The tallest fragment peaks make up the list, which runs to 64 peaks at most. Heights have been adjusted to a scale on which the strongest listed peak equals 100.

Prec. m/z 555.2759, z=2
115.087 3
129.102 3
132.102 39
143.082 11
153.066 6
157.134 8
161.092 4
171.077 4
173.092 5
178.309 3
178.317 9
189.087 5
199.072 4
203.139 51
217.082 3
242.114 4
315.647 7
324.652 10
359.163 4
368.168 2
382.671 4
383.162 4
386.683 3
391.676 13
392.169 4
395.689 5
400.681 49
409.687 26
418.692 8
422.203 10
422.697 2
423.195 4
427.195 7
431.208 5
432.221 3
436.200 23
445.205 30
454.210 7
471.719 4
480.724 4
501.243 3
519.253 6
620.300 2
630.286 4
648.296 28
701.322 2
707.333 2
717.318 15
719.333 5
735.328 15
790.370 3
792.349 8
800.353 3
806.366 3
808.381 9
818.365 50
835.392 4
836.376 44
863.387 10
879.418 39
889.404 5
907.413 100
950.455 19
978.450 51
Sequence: SRSTSESTAAL
Match probability: 99%
Modified residues: none
Elemental formula: C43H76N14O20
Monoisotopic mass: 1108.5360 Da
Error: +1.1 ppm
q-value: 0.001
Observed mass: 1108.537 Da
Peptide ends: one end was not made by the enzyme
Identified fragments:
115.087 3 internal-AA-CO
129.102 3 n/a
132.102 39 y1+
143.082 11 internal-AA
153.066 6 n/a
157.134 8 n/a
161.092 4 internal-ST-CO
171.077 4 internal-ST-H2O
173.092 5 internal-TA
178.309 3 n/a
178.317 9 n/a
189.087 5 internal-ST
199.072 4 internal-SE-H2O
203.139 51 y2+
217.082 3 internal-SE
242.114 4 n/a
315.647 7 b6-H2O++
324.652 10 b6++
359.163 4 b7-H2O++
368.168 2 b7++
382.671 4 n/a
383.162 4 n/a
386.683 3 n/a
391.676 13 n/a
392.169 4 n/a
395.689 5 n/a
400.681 49 n/a
409.687 26 b8-H2O++
418.692 8 b8++
422.203 10 n/a
422.697 2 n/a
423.195 4 n/a
427.195 7 n/a
431.208 5 n/a
432.221 3 b4+
436.200 23 n/a
445.205 30 b9-H2O++
454.210 7 b9++
471.719 4 n/a
480.724 4 b10-H2O++
501.243 3 b5-H2O+
519.253 6 b5+
620.300 2 a6+
630.286 4 b6-H2O+
648.296 28 b6+
701.322 2 n/a
707.333 2 a7+
717.318 15 b7-H2O+
719.333 5 n/a
735.328 15 b7+
790.370 3 n/a
792.349 8 n/a
800.353 3 n/a
806.366 3 n/a
808.381 9 a8+
818.365 50 b8-H2O+
835.392 4 n/a
836.376 44 b8+
863.387 10 n/a
879.418 39 a9+
889.404 5 b9-H2O+
907.413 100 b9+
950.455 19 a10+
978.450 51 b10+

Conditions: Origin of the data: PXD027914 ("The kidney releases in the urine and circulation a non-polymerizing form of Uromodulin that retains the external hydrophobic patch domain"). organism=Homo sapiens. Experimental condition: method: Orbitrap Fusion Lumos, chymotrypsin digest, EThcD. Digestion: chymotrypsin. Fragmentation used: HCD.